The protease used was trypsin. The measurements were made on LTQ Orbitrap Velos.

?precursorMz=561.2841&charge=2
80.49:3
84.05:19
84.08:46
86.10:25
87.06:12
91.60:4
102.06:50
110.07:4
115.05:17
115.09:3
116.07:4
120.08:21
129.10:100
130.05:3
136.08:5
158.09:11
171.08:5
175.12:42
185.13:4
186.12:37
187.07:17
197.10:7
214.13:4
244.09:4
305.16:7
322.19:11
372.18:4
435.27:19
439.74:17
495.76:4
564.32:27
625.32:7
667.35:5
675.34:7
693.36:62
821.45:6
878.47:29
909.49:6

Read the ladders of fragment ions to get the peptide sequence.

Converting the precursor at m/z 561.2841 (2+) to neutral mass gives 1120.554 Da.

Start at 19.018 (water plus a proton) and follow the y series from the C-terminus:
y1 175.12: +156.10 = R
y2 322.19: +147.07 = F
y3 435.27: +113.08 = L/I
y4 564.32: +129.05 = E
y5 693.36: +129.04 = E
y6 821.45: +128.09 = K
y7 878.47: +57.02 = G
Final y -> MH+: 243.09 = possibly D + Q, or E + N, or G + W (order not shown)

Take a proton (1.007) as the start and read the b series from the N-terminus:
b 115.05: +114.04 = possibly N, or G + G
b 244.09: +129.04 = E

Together the steps give <gap 114.04>EGKEELFR, with each open stretch written as its mass. I and L are not distinguished.

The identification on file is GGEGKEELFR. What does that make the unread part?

114.04 = GG (calculated 114.043)
The peptide's calculated mass is 1120.551 Da.

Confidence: high, 99%
Ion assignments:
* 175.12 = y1
* 322.19 = y2
* 435.27 = y3
* 564.32 = y4
* 693.36 = y5
* 821.45 = y6
* 878.47 = y7
* 439.74 = y7^2
* 115.05 = b2
* 244.09 = b3
* 158.09 = y1-NH3
* 305.16 = y2-NH3
* 675.34 = y5-H2O
* 87.06 = a2
* 186.12 = int GK
* 187.07 = int GE
* 372.18 = int EEL
* 84.05 = Imm-E-H2O
* 84.08 = Imm-K-NH3
* 86.10 = Imm-L/I
* 102.06 = Imm-E
* 120.08 = Imm-F